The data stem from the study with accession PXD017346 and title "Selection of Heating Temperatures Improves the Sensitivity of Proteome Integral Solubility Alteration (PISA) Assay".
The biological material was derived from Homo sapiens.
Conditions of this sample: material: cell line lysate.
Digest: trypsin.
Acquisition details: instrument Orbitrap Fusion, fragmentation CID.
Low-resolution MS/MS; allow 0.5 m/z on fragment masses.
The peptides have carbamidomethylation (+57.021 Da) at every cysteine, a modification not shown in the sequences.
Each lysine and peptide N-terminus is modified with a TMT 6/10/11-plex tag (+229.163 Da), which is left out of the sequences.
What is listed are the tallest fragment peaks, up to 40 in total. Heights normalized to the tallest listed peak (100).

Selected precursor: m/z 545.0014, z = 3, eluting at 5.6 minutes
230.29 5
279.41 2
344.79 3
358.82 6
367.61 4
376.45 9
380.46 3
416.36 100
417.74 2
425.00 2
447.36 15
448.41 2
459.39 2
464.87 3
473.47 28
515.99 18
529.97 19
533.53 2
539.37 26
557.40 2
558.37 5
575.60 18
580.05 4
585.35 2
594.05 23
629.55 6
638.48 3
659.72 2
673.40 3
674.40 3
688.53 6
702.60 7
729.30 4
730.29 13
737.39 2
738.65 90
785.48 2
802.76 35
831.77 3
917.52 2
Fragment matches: 416.36 b3 2+ | 802.76 y5 | 473.47 b4 2+ | 539.37 prec-H2O 3+ | 594.05 b6 2+ | 529.97 b5 2+ | 575.60 y3 | 447.36 y2 | 376.45 y1 | 358.82 b2 2+ | 629.55 b7 2+ | 831.77 b3 | 344.79 y4 2+ | 448.41 y2 13C | 459.39 y6 2+
Candidates, best first:
1) KEDNIQAK: 0.99
Modifications: only the fixed ones | Elemental formula: C63[13C]12H128N15[15N]3O21 | Theoretical neutral mass: 1631.9815 Da | Explained intensity: 61% | Cleavages seen: 6 of 7 | Protein's organism: Homo sapiens | Order not fixed by the main ion series: K1-E2